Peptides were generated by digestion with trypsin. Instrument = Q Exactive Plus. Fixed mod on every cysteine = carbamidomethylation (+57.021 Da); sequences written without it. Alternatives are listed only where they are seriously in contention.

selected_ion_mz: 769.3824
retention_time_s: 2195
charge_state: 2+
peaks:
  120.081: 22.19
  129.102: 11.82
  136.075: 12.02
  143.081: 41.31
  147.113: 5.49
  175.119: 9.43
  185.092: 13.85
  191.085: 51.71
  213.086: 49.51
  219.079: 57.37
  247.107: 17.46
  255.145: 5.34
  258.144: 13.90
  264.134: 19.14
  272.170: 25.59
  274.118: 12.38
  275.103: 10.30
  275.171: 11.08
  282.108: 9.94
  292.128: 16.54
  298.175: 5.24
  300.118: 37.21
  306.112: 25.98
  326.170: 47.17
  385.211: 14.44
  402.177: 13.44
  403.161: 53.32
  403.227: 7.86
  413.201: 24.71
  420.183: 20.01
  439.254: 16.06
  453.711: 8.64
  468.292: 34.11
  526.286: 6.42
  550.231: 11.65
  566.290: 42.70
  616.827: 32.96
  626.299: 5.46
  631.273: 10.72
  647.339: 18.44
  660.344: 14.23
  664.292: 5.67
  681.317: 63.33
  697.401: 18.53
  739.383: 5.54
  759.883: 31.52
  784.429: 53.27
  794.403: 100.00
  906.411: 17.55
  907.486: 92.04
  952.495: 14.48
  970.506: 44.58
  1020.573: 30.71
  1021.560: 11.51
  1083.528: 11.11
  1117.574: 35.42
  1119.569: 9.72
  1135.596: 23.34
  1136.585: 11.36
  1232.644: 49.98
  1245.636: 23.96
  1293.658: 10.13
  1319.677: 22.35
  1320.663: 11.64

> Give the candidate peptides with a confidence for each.
- SMSPDIIIDYQQK, near certain, 99%

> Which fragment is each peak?
129.102 y1-H2O, 136.075 Y immonium, 147.113 y1, 185.092 internal SP, 191.085 a2, 213.086 internal PD, 219.079 b2, 258.144 y2-NH3, 264.134 internal YQ-CO, 275.171 y2, 282.108 internal SPD-H2O, 292.128 internal YQ, 300.118 internal SPD, 306.112 b3, 326.170 internal PDI, 403.161 b4, 403.227 y3, 413.201 internal SPDI, 420.183 internal YQQ, 439.254 internal PDII, 566.290 y4, 616.827 y10++, 631.273 b6, 660.344 y11++, 664.292 y5-NH3, 681.317 y5, 794.403 y6, 907.486 y7, 1020.573 y8, 1117.574 y9-H2O, 1135.596 y9, 1232.644 y10, 1319.677 y11